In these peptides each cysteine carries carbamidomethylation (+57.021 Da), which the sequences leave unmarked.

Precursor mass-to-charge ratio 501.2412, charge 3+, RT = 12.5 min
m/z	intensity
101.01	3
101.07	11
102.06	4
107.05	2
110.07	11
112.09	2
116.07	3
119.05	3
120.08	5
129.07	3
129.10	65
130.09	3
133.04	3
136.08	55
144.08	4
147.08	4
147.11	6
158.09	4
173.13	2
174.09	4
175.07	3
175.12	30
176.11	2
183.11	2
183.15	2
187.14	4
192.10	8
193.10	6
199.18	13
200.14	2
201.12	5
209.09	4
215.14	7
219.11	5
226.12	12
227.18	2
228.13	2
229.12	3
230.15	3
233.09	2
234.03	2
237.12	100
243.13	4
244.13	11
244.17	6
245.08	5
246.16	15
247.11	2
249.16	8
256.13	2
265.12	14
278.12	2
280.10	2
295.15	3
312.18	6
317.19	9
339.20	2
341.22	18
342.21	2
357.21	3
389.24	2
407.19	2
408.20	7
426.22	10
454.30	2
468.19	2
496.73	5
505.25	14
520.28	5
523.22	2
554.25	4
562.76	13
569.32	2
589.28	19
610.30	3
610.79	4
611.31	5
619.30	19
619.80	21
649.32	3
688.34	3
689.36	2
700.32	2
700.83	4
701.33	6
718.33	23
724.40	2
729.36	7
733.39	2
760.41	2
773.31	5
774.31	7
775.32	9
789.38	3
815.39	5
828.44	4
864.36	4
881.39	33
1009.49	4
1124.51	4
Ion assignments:
175.12 y1
312.18 y2
426.22 y3
589.28 y4
295.15 y4++
718.33 y5
881.39 y6
1009.49 y7
505.25 y7++
1124.51 y8
562.76 y8++
619.30 y9++
700.83 y10++
265.12 b2
158.09 y1-NH3
700.32 y5-H2O
864.36 y6-NH3
496.73 y7-NH3++
554.25 y8-NH3++
610.30 y9-H2O++
610.79 y9-NH3++
247.11 b2-H2O
237.12 a2
201.12 int(LD-CO)
229.12 int(LD)
244.13 int(DK)
278.12 int(YN)
357.21 int(LDK)
407.19 int(DKY)
520.28 int(YLDK)
102.06 imm. E
110.07 imm. H
112.09 imm. R-NH3
136.08 imm. Y
619.80 y9++ 13C
Shortlist:
1. TYLDKYEYNHR [0.99]
Modifications: none
Precursor mass error: +1.3 ppm
Matched intensity: 56%
Bonds covered: 10 of 10
From protein: Plasmodium RESA N-terminal domain-containing protein (PF3D7_0831300, C0H4Z6)
Location: 712-722

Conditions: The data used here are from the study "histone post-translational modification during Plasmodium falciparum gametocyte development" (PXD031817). The sample was prepared from Plasmodium falciparum 3D7. Sample details: strain: 3D7; material: gametocytes; extract: acid-extracted histones, in-gel digest. Proteolysis: trypsin. The instrument used was Q Exactive Plus.